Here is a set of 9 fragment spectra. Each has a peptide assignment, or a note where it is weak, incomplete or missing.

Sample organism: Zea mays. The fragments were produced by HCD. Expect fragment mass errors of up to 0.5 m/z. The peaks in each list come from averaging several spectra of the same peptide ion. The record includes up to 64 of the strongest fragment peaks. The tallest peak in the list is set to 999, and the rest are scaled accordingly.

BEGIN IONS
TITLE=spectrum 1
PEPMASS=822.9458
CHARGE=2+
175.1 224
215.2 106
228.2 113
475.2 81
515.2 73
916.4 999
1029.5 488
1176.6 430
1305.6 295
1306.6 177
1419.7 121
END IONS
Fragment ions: 175.1 y(1) +R; 916.4 y(8); 1029.5 y(9) +L; 515.2 y(9)^2; 1176.6 y(10) +F; 1305.6 y(11) +E; 1306.6 y(11) 13C
Candidate: LLLEFLGSEEEPIR (confidence 0.90)
Monoisotopic mass: 1643.8770 Da

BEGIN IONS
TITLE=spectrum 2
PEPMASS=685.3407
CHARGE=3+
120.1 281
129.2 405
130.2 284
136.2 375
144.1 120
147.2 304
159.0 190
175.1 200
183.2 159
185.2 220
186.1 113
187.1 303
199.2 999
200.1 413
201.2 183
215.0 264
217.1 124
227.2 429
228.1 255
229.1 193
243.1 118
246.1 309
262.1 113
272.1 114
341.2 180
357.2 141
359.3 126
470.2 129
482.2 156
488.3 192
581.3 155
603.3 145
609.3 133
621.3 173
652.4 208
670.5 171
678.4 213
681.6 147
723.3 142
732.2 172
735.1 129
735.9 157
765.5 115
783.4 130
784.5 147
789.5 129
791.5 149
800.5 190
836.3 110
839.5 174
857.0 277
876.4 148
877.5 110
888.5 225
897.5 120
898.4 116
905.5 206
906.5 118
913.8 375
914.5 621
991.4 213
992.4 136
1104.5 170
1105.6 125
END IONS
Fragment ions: 147.2 y(1) +K; 246.1 y(2) +V; 359.3 y(3) +I; 488.3 y(4) +E; 603.3 y(5) +D; 789.5 y(6) +W; 876.4 y(7) +S; 991.4 y(8) +D; 1104.5 y(9) +I; 621.3 y(10)^2 +H; 678.4 y(11)^2 +N; 735.9 y(12)^2 +D; 800.5 y(13)^2 +E; 857.0 y(14)^2 +L; 914.5 y(15)^2 +N[Deamidated]; 227.2 b(2) +LL; 129.2 y(1)-18; 341.2 y(3)-18; 839.5 b(14)-18^2; 199.2 a(2); 159.0 W immonium; 992.4 y(8) 13C; 1105.6 y(9) 13C
Candidate: LLN[Deamidated]LEDNHIDSWDEIVK (confidence 0.75) or LLNLEDN[Deamidated]HIDSWDEIVK (confidence 0.25)

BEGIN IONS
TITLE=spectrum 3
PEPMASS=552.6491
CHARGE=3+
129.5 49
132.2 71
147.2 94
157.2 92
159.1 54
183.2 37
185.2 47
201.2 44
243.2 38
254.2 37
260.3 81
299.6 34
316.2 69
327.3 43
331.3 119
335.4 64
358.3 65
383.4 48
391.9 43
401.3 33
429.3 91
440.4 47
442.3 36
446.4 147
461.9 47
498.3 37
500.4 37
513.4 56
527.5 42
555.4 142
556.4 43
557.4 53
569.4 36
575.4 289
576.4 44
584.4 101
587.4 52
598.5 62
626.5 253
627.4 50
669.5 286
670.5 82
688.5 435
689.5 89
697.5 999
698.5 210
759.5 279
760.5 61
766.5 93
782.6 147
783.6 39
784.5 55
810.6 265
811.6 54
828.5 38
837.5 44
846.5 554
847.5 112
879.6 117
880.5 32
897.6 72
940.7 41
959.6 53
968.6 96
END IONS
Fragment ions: 147.2 y(1) +K; 260.3 y(2) +L; 331.3 y(3) +A; 446.4 y(4) +D; 575.4 y(5) +E; 688.5 y(6) +L; 759.5 y(7) +A; 846.5 y(8) +S; 959.6 y(9) +L; 327.3 b(3) +LGR; 555.4 b(5) +VE; 626.5 b(6) +A; 697.5 b(7) +A; 810.6 b(8) +L; 897.6 b(9) +S; 968.6 b(10) +A; 429.3 y(4)-17; 557.4 y(5)-18; 828.5 y(8)-18; 879.6 b(9)-18; 527.5 a(5); 598.5 a(6); 669.5 a(7); 556.4 b(5) 13C; 576.4 y(5) 13C; 627.4 b(6) 13C; 689.5 y(6) 13C; 698.5 b(7) 13C; 760.5 y(7) 13C; 811.6 b(8) 13C; 847.5 y(8) 13C
Candidate: LGRVEAALSALEDALK (confidence 0.99)
Monoisotopic mass: 1654.9254 Da

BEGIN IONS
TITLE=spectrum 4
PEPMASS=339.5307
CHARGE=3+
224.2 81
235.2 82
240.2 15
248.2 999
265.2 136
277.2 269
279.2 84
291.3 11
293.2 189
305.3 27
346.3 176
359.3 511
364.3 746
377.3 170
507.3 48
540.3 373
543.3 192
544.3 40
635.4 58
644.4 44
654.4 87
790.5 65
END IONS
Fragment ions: 248.2 y(2) +TK; 377.3 y(3) +E; 540.3 y(4) +Y; 790.5 y(6) +HL; 364.3 b(3) +LLH; 359.3 y(3)-18; 635.4 y(5)-18; 346.3 b(3)-18
Candidate: LLHLYETK (confidence 0.99)
Monoisotopic mass: 1015.5702 Da

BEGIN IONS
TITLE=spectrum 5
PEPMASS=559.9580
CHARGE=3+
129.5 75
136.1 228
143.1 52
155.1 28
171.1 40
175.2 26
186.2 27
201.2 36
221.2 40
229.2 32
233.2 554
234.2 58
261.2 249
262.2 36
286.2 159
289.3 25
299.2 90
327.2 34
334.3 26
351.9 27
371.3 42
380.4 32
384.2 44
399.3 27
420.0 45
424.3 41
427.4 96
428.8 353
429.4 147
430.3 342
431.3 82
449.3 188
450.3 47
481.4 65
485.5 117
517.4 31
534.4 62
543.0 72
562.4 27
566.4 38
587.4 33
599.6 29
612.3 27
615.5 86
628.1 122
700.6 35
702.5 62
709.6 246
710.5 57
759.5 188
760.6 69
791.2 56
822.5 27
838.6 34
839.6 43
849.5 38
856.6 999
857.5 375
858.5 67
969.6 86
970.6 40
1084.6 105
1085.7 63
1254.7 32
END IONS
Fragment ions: 175.2 y(1) +R; 430.3 y(4) +PTG; 615.5 y(6) +GK; 702.5 y(7) +S; 351.9 y(7)^2; 759.5 y(8) +G; 380.4 y(8)^2; 856.6 y(9) +P; 428.8 y(9)^2; 286.2 y(9)^3; 969.6 y(10) +L; 485.5 y(10)^2; 1084.6 y(11) +D; 543.0 y(11)^2; 599.6 y(12)^2 +I; 1254.7 y(13) +G; 628.1 y(13)^2; 709.6 y(14)^2 +Y; 791.2 y(15)^2 +Y; 261.2 b(2) +PY; 424.3 b(3) +Y; 481.4 b(4) +G; 822.5 b(7) +IDL; 371.3 y(8)-18^2; 838.6 y(9)-18; 839.6 y(9)-17; 233.2 a(2); 566.4 a(5); 136.1 Y immonium; 431.3 y(4) 13C; 760.6 y(8) 13C; 857.5 y(9) 13C; 970.6 y(10) 13C; 1085.7 y(11) 13C
Candidate: PYYGIDLPGSGKPTGR (confidence 0.99)
Monoisotopic mass: 1676.8522 Da

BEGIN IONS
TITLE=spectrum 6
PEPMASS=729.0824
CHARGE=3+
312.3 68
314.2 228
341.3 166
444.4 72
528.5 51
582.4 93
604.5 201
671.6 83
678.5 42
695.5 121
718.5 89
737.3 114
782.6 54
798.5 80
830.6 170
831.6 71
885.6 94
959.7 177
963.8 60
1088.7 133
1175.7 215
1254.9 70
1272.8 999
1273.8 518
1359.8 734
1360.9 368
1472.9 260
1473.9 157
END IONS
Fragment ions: 604.5 y(5); 830.6 y(7) +II; 959.7 y(8) +E; 1088.7 y(9) +E; 1175.7 y(10) +S; 1272.8 y(11) +P; 1359.8 y(12) +S; 1472.9 y(13) +L; 737.3 y(13)^2; 678.5 b(13)^2; 1254.9 y(11)-18; 671.6 y(12)-18^2; 963.8 y(18)-18^2; 582.4 b(6)-18; 695.5 b(7)-18; 782.6 b(15)-18^2; 798.5 a(8); 885.6 a(9); 831.6 y(7) 13C; 1273.8 y(11) 13C; 1360.9 y(12) 13C; 1473.9 y(13) 13C
Candidate: LQATVSLLSPSEEIIESLKK (confidence 0.90)
Monoisotopic mass: 2184.2253 Da

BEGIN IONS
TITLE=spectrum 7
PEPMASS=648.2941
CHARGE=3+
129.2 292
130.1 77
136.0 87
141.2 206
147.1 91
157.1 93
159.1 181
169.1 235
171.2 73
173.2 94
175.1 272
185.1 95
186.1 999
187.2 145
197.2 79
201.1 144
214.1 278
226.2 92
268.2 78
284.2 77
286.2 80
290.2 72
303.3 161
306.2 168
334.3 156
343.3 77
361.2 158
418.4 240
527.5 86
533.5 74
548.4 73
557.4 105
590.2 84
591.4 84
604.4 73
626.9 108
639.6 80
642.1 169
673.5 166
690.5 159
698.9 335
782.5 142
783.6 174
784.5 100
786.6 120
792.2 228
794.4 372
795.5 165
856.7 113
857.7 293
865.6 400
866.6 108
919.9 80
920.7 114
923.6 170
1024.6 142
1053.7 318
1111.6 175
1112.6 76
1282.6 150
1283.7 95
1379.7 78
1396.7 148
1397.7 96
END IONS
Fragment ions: 147.1 y(1) +K; 303.3 y(2) +R; 418.4 y(3) +D; 533.5 y(4) +D; 590.2 y(5) +G; 794.4 y(7) +FG; 923.6 y(8) +E; 1024.6 y(9) +T; 1111.6 y(10) +S; 1282.6 y(12) +GN; 642.1 y(12)^2; 1396.7 y(13) +N; 698.9 y(13)^2; 792.2 y(14)^2 +W; 865.6 y(15)^2 +F; 214.1 b(2) +NV; 361.2 b(3) +F; 129.2 y(1)-18; 286.2 y(2)-17; 1379.7 y(13)-17; 197.2 b(2)-17; 343.3 b(3)-18; 186.1 a(2); 159.1 W immonium; 795.5 y(7) 13C; 1112.6 y(10) 13C; 1283.7 y(12) 13C; 1397.7 y(13) 13C
Candidate: NVFWNGNSTEFGGDDRK (confidence 0.99)
Monoisotopic mass: 1941.8606 Da

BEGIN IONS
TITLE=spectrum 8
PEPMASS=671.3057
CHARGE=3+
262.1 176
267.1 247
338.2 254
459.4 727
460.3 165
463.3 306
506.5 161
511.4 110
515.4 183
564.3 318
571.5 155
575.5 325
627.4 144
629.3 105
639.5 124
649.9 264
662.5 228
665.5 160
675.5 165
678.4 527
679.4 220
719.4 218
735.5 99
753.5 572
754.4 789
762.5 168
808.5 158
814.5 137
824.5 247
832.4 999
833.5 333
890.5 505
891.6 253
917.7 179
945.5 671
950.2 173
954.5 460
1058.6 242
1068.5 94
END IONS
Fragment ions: 262.1 y(2) +DK; 463.3 y(4) +NS; 564.3 y(5) +T; 678.4 y(6) +N; 954.5 y(8) +EM[Oxidation]; 950.2 y(16)^2; 945.5 b(8); 1058.6 b(9) +L; 832.4 b(7) or b(14)^2; 665.5 precursor-18^3; 679.4 y(6) 13C
Candidate: LGEHEHELLEM[Oxidation]NTNSDK (confidence 0.99)
Monoisotopic mass: 2010.8953 Da

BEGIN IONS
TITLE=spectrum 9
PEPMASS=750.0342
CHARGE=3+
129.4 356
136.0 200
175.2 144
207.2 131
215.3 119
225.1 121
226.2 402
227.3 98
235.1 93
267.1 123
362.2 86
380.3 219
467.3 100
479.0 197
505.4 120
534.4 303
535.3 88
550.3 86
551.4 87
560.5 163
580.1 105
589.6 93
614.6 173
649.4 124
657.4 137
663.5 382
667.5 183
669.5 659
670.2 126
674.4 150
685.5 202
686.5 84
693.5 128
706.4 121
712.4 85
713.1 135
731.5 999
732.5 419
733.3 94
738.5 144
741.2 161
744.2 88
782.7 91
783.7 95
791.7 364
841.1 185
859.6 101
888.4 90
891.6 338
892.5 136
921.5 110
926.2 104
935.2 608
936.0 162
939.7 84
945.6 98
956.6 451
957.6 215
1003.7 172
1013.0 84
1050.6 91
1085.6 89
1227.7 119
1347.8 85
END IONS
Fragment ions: 175.2 y(1) +R; 505.4 y(5); 731.5 y(7) +PE; 859.6 y(8) +K; 956.6 y(9) +P; 479.0 y(9)^2; 1085.6 y(10) +E; 1347.8 y(12) +FD; 674.4 y(12)^2; 791.7 y(14)^2 +SF; 841.1 y(15)^2 +V; 891.6 y(16)^2 +T; 935.2 y(17)^2 +S; 1003.7 y(18)^2 +H; 669.5 y(18)^3; 380.3 b(3) +LEH; 467.3 b(4) +S; 667.5 b(6) +TV; 534.4 y(10)-18^2; 926.2 y(17)-18^2; 362.2 b(3)-18; 550.3 b(5)-18; 649.4 b(6)-18; 215.3 a(2); 744.2 precursor-18^3; 732.5 y(7) 13C; 957.6 y(9) 13C
Candidate: LEHSTVSFFDEPKPETAASR (confidence 0.99)
Monoisotopic mass: 2247.0808 Da